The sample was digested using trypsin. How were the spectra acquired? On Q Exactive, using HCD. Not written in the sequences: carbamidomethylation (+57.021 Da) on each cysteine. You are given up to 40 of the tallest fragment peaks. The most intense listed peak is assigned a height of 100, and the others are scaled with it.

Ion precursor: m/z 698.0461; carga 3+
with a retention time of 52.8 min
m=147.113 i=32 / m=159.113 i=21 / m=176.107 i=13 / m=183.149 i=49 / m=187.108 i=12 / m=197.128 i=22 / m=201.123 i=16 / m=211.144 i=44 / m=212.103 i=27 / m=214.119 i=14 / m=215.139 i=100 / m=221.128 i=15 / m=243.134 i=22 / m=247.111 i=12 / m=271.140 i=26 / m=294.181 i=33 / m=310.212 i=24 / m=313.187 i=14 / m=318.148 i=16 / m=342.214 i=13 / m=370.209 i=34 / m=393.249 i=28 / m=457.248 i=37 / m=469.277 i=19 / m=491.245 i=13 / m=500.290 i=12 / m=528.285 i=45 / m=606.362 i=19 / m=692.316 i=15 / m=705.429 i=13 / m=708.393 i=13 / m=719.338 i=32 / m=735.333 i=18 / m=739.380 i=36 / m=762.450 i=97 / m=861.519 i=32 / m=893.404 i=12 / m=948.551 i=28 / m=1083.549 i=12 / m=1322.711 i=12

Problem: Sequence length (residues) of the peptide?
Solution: 19 amino acid residues.

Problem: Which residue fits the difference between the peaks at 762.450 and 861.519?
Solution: The observed gap, 99.069, agrees with the residue mass of valine (V), 99.068.

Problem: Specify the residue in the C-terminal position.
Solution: Lysine [K].

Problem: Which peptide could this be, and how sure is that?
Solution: EIPIVM[Oxidation]APNYSVGVNVVFK [99%]

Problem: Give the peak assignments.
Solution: y1+ = 147.113; internal SV-CO = 159.113; internal IP-CO = 183.149; internal SV = 187.108; y3++ = 197.128; internal IP = 211.144; internal PN = 212.103; internal VN = 214.119; a2+ = 215.139; b2+ = 243.134; internal VM[Oxidation] = 247.111; internal GVN = 271.140; y2+ = 294.181; internal PIV = 310.212; internal VNV = 313.187; internal VM[Oxidation]A = 318.148; internal VGVN = 370.209; y3+ = 393.249; internal PIVM[Oxidation] = 457.248; internal PIVM[Oxidation]A = 528.285; y5+ = 606.362; y6+ = 705.429; y7+ = 762.450; y8+ = 861.519; y9+ = 948.551; y12+ = 1322.711

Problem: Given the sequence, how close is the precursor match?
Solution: The theoretical m/z is 698.0431, which gives an error of +4.3 ppm.